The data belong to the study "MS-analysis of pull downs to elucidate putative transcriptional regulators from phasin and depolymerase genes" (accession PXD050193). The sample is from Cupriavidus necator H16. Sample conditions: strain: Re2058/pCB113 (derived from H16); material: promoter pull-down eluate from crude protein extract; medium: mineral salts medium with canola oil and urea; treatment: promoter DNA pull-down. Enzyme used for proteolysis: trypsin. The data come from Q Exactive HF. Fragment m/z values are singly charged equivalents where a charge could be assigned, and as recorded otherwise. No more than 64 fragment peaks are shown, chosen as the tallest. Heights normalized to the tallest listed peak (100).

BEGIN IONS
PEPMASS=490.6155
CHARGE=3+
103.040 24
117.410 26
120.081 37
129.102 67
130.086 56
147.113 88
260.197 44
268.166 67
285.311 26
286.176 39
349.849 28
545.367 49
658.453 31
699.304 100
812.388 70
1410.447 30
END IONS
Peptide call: NTRPDDLLATILK
Match probability: 0.90
Chemical formula: C64H112N18O21
Mass error: -0.2 ppm
Matched intensity: 78%
Residues the ladder does not order: N1-D6, A9-I11
Peak annotations: 147.113 [y1]; 260.197 [y2]; 545.367 [y5]; 658.453 [y6]; 699.304 [b6]; 812.388 [b7]; 129.102 [y1-H2O]; 130.086 [y1-NH3]; 268.166 [internal LAT-H2O]; 286.176 [internal LAT]